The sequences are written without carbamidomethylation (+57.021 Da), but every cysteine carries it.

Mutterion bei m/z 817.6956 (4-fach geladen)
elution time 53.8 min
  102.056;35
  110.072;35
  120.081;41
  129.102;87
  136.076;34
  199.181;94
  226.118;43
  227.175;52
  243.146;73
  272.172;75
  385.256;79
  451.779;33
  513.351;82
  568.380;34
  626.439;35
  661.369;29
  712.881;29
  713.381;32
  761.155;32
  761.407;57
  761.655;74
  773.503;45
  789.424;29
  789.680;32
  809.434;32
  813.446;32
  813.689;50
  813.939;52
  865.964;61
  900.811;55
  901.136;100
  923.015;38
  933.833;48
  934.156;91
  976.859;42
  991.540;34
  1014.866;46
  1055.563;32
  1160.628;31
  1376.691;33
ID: LLNKVDAYIQEHLLQISEEEEFLKLPR
Confidence in the match: very strong
Runners-up: nothing close
Chemical formula: C149H239N37O45 | Calculated mass: 3266.7551 Da | Precursor error: -0.5 ppm | Matched intensity: 67% | From protein: Influenza virus NS1A-binding protein (IVNS1ABP, Q9Y6Y0) | Taxon: Homo sapiens | Residues whose order the peaks leave open: N3-K4, D6-Q10, E11-H12, Q15-I16, S17-E18, P26-R27
Peak identities:
  102.056;35 <immonium E>
  110.072;35 <immonium H>
  120.081;41 <immonium F>
  129.102;87 <unassigned>
  136.076;34 <immonium Y>
  199.181;94 <a2>
  226.118;43 <unassigned>
  227.175;52 <b2>
  243.146;73 <NK internal>
  272.172;75 <y2>
  385.256;79 <y3>
  451.779;33 <y7^2+>
  513.351;82 <y4>
  568.380;34 <b5>
  626.439;35 <y5>
  661.369;29 <unassigned>
  712.881;29 <b12^2+>
  713.381;32 <b12^2+ isotope>
  761.155;32 <y25^4+>
  761.407;57 <y25^4+ isotope>
  761.655;74 <y25^4+ 2nd isotope>
  773.503;45 <y6>
  789.424;29 <b20^3+>
  789.680;32 <unassigned>
  809.434;32 <y13^2+>
  813.446;32 <prec-17^4+>
  813.689;50 <unassigned>
  813.939;52 <unassigned>
  865.964;61 <y14^2+>
  900.811;55 <y22^3+>
  901.136;100 <unassigned>
  923.015;38 <unassigned>
  933.833;48 <y23^3+>
  934.156;91 <unassigned>
  976.859;42 <unassigned>
  991.540;34 <unassigned>
  1014.866;46 <unassigned>
  1055.563;32 <y17^2+>
  1160.628;31 <y9>
  1376.691;33 <y11>

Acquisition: The material is from Homo sapiens. Peptides were generated by digestion with trypsin. Note that fragmentation was by HCD.